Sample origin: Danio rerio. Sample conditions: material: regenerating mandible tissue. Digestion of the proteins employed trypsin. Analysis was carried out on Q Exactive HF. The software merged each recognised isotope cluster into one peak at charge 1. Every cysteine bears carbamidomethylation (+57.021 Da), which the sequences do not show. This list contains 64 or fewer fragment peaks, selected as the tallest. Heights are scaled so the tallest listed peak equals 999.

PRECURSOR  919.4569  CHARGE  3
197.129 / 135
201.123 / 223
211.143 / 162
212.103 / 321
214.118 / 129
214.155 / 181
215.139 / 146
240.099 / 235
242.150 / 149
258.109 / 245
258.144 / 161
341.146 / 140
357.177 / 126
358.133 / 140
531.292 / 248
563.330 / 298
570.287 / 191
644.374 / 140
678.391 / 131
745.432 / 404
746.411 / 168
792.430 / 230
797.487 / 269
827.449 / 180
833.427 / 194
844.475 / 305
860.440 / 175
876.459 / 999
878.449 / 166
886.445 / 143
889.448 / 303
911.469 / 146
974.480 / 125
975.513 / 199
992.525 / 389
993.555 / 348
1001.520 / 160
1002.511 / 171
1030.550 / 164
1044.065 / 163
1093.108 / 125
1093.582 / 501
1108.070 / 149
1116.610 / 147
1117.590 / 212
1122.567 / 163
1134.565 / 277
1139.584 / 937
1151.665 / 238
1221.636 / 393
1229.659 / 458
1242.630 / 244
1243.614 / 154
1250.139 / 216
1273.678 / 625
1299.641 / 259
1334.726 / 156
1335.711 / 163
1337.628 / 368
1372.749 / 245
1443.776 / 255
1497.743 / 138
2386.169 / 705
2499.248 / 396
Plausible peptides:
1) EQLGDDVIDRVDYVFAENGLVAYR	very likely, 90%
PTMs: none | Elemental formula: C122H186N32O41 | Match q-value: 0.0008 | Protein match: Phosphomannomutase (pmm2, Q7ZTZ3) | Organism: Danio rerio | Neutral mass: 2755.349 Da | Residues the ladder does not order: E1-Q2, G4-D9, R10-V14, A16-E17, G19-R24
Peak identities:
240.10 → b2-18
258.11 → b2
570.29 → y10^2+
678.39 → y6
792.43 → y7
886.45 → y15^2+
992.53 → y9
1122.57 → y10-17
1139.58 → y10
1221.64 → y11-17
1250.14 → y22^2+
1337.63 → b12-18
2386.17 → y21
2499.25 → y22